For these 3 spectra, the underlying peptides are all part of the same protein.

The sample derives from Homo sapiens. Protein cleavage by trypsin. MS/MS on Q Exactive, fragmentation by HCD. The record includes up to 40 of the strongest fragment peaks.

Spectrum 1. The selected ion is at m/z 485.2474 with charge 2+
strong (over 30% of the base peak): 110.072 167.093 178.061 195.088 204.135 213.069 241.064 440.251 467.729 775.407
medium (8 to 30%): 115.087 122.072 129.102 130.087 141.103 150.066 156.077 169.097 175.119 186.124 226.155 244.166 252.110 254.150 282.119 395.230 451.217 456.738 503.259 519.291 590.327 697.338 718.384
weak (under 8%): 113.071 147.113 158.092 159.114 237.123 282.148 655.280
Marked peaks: {"110.072": "imm(H)", "158.092": "y1-NH3", "167.093": "a2", "175.119": "y1", "195.088": "b2", "252.110": "b3", "456.738": "y9++", "519.291": "y5", "590.327": "y6", "718.384": "y7", "775.407": "y8"}
Peptide matches:
1) GHGQASSAVR - very strong, 99%

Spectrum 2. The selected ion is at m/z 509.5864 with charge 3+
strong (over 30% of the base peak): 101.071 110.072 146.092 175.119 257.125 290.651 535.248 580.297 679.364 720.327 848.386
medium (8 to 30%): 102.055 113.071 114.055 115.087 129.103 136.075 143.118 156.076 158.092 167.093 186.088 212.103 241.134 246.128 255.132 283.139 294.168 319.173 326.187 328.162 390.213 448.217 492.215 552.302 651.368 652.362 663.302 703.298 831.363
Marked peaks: {"101.071": "imm(Q)", "102.055": "imm(E)", "110.072": "imm(H)", "158.092": "y1-NH3", "175.119": "y1", "186.088": "internal QG", "246.128": "b4-H2O++", "255.132": "b4++", "290.651": "b5++", "294.168": "b2", "319.173": "y3", "448.217": "y4", "535.248": "y5", "552.302": "a5", "580.297": "b5", "651.368": "a6", "663.302": "y6", "679.364": "b6", "703.298": "y7-NH3", "720.327": "y7", "831.363": "y8-NH3", "848.386": "y8"}
Peptide matches:
1) RHSQAVQGQSEGSR - very strong, 99%

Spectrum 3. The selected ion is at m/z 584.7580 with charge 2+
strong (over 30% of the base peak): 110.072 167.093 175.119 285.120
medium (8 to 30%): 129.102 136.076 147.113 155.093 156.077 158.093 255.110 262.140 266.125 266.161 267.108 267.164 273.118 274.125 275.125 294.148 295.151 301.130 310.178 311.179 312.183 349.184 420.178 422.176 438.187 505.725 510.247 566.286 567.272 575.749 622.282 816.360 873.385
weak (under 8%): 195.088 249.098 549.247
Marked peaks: {"110.072": "imm(H)", "158.093": "y1-NH3", "175.119": "y1", "274.125": "b5++", "349.184": "y3", "505.725": "y9++", "549.247": "y10++", "575.749": "precursor-H2O++", "622.282": "y6", "816.360": "y7", "873.385": "y8"}
Peptide matches:
1) ASHGH(cam)SADSSR - strong, 85%

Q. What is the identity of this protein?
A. Filaggrin (FLG, P20930).